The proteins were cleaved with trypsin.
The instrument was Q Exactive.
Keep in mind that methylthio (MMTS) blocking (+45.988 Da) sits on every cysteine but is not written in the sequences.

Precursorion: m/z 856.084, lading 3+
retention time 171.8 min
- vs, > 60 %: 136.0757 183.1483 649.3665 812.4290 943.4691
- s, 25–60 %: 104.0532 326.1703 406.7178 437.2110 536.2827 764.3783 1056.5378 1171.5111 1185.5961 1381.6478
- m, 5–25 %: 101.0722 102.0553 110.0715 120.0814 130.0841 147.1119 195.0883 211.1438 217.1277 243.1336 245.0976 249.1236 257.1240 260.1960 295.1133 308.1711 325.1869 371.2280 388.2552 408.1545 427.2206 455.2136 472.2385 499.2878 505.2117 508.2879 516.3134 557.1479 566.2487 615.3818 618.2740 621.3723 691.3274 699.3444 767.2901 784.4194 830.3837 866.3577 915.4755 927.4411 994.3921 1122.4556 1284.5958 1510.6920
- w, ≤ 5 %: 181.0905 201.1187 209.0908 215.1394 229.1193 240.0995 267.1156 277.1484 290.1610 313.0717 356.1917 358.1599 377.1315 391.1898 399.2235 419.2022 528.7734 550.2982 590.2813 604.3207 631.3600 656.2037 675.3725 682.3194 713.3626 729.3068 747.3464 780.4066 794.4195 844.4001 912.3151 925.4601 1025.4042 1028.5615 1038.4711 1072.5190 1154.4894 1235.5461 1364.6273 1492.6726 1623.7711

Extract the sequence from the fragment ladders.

The 3+ precursor ion, m/z 856.084, has neutral mass 2565.230 Da.

y series, C-terminal end first, starting from the mass of water plus a proton (19.018):
y1 147.1119: +128.0941 = K
y2 260.1960: +113.0841 = L/I
y3 388.2552: +128.0592 = Q
y4 516.3134: +128.0582 = Q
y5 615.3818: +99.0684 = V
y6 764.3783: +148.9965 = C(+45.99)
y7 927.4411: +163.0628 = Y
y9 1171.5111: +244.0700 = perhaps D + E, or M(+15.99) + P (order unknown)
y10 1284.5958: +113.0847 = L/I
y11 1381.6478: +97.0520 = P
y12 1510.6920: +129.0442 = E
y13 1623.7711: +113.0791 = L/I
End of the y ladder to MH+: 942.47 = a gap (residues unknown)

From a start of one proton (1.007), the b ions read from the N-terminal end:
b2 195.0883: +194.0810 = perhaps G + H (order unknown)
b3 308.1711: +113.0828 = L/I
b4 437.2110: +129.0399 = E
b5 536.2827: +99.0717 = V
b6 649.3665: +113.0838 = L/I
b7 812.4290: +163.0625 = Y
b8 943.4691: +131.0401 = M
b10 1185.5961: +242.1270 = perhaps E + L/I, or K + N (order unknown)

From these steps alone: [194.0810]LEVLYMLEPL[244.0700]YCVQQLK. Read L as L or I.

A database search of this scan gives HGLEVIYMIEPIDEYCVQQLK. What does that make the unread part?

194.0810 = HG (calculated 194.080)
244.0700 = DE (calculated 244.070)
Whole peptide: calculated 2565.232 Da, measured 2565.230.

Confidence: 99%
Labelled peaks: 101.0722 immonium Q, 102.0553 immonium E, 104.0532 immonium M, 110.0715 immonium H, 130.0841 y1-NH3, 136.0757 immonium Y, 147.1119 y1, 183.1483 PI-CO internal, 195.0883 b2, 211.1438 PI internal, 215.1394 LE-CO internal, 229.1193 EV internal, 243.1336 LE internal, 257.1240 QQ internal, 260.1960 y2, 267.1156 YM-CO internal, 290.1610 b3-H2O, 295.1133 YM internal, 308.1711 b3, 325.1869 b6 2+, 326.1703 PID internal, 356.1917 VQQ internal, 358.1599 IDE internal, 371.2280 y3-NH3, 377.1315 CVQ internal, 388.2552 y3, 399.2235 GLEV internal, 406.7178 b7 2+, 419.2022 b4-H2O, 437.2110 b4, 455.2136 EPID internal, 472.2385 b8 2+, 499.2878 y4-NH3, 508.2879 a5, 516.3134 y4, 536.2827 b5, 615.3818 y5, 618.2740 PIDEY internal, 621.3723 a6, 631.3600 b6-H2O, 649.3665 b6, 682.3194 y11-H2O 2+, 691.3274 y11 2+, 747.3464 y6-NH3, 764.3783 y6, 794.4195 b7-H2O, 812.4290 b7, 915.4755 a8, 925.4601 b8-H2O, 927.4411 y7, 943.4691 b8, 1038.4711 y8-H2O, 1154.4894 y9-NH3, 1171.5111 y9, 1185.5961 b10, 1284.5958 y10, 1364.6273 y11-NH3, 1381.6478 y11, 1492.6726 y12-H2O, 1510.6920 y12, 1623.7711 y13